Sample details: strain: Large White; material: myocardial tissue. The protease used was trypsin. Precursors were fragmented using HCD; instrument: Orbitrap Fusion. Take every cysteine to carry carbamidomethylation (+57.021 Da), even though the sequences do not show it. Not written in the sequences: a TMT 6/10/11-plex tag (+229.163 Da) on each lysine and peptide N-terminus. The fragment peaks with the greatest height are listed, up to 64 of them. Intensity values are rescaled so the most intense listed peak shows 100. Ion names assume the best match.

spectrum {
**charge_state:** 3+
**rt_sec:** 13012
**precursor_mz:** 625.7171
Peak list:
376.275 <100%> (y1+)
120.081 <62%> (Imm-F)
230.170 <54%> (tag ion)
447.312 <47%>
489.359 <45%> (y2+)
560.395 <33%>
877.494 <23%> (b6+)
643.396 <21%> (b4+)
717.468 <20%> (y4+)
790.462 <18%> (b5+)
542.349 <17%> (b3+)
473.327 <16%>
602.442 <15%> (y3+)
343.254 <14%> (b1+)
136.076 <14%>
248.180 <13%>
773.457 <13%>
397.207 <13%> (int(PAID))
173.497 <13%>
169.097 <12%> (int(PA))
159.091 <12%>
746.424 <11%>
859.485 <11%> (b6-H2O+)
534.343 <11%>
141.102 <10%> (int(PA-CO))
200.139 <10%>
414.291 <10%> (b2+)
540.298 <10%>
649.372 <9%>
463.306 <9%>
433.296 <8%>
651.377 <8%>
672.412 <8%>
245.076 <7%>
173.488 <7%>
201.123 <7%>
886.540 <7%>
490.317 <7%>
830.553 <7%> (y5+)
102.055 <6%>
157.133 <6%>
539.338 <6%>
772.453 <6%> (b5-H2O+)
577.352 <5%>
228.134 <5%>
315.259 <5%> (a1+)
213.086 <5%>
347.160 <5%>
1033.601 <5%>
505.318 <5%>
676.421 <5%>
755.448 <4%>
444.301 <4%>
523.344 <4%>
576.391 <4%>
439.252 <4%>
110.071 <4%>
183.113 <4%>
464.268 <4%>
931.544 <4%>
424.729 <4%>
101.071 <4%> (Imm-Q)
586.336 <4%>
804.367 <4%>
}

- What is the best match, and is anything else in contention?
  1) LAQTFSPAIDILK (confidence 99%)